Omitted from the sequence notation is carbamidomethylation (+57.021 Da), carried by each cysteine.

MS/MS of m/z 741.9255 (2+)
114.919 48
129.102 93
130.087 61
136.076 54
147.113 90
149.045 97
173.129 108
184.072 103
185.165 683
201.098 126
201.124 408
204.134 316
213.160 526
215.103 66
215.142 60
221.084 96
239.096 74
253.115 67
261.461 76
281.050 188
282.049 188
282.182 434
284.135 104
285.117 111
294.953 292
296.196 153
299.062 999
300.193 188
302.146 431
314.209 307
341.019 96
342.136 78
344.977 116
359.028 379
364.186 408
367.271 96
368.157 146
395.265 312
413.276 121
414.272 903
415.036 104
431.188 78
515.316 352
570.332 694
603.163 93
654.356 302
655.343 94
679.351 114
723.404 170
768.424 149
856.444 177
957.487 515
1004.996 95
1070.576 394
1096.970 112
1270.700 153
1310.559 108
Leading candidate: VLSLLTDPETPLGK (near certain)
Mods: none
Formula: C67H115N15O22
Precursor mass error: +1.6 ppm
Protein match: C3a anaphylatoxin chemotactic receptor (C3AR1, Q16581)
Precursor neutral mass: 1481.836 Da
Order not shown by the fragments: V1-L2, D7-E9, P11-L12
Identified fragments: 129.102 y_1-H2O, 130.087 y_1-NH3, 147.113 y_1, 173.129 internal LS-CO, 185.165 a_2, 201.124 internal LS, 204.134 y_2, 213.160 b_2, 215.142 internal LT, 282.182 b_3-H2O, 296.196 internal LSL-H2O, 300.193 b_3, 314.209 internal LSL, 395.265 b_4-H2O, 413.276 b_4, 414.272 y_4, 515.316 y_5, 723.404 y_7-H2O, 856.444 y_8, 957.487 y_9, 1070.576 y_10, 1270.700 y_12

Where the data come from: The sample was obtained from Homo sapiens. Peptides were fragmented with HCD.